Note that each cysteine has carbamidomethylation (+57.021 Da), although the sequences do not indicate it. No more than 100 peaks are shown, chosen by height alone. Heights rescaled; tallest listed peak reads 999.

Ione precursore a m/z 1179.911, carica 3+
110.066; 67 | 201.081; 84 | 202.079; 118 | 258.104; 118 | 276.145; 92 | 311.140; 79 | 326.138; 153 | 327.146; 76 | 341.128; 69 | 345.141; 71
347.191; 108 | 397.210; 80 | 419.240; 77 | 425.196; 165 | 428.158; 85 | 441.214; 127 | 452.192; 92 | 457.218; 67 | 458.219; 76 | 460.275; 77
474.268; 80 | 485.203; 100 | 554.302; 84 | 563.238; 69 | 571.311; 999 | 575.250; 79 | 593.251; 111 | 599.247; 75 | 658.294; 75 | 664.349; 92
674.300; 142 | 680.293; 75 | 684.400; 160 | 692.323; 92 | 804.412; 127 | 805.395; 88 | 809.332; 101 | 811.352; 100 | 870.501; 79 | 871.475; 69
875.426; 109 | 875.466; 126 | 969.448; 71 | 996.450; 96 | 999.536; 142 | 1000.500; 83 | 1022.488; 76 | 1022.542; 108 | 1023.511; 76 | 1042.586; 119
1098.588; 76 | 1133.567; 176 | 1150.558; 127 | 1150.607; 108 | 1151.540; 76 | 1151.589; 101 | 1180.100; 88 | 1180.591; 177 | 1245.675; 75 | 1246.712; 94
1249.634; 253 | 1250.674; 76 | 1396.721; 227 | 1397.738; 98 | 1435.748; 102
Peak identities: y(5) = 571.311, y(6) = 684.400, y(8) = 999.536, y(5)-NH3 = 554.302, y(4) = 474.268, b(18)^2+ = 1023.511, y(9) = 1098.588, y(10) = 1245.675
Sequence: MSTKEVDQQLLSVQTRNSSCFVEWIPNNVK [0.60]

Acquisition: Organism: Homo sapiens. Proteome profiling of a human induced pluripotent stem cell line by one-shot nano LC-MS/MS using meter-scale monolithic silica capillary columns. The study assesses the depth and speed of single-run proteome analysis rather than comparing biological conditions. Experimental condition: strain: 201B7 (induced pluripotent stem cell line); material: cells. Enzyme used for proteolysis: trypsin. MS/MS acquired on TripleTOF 5600.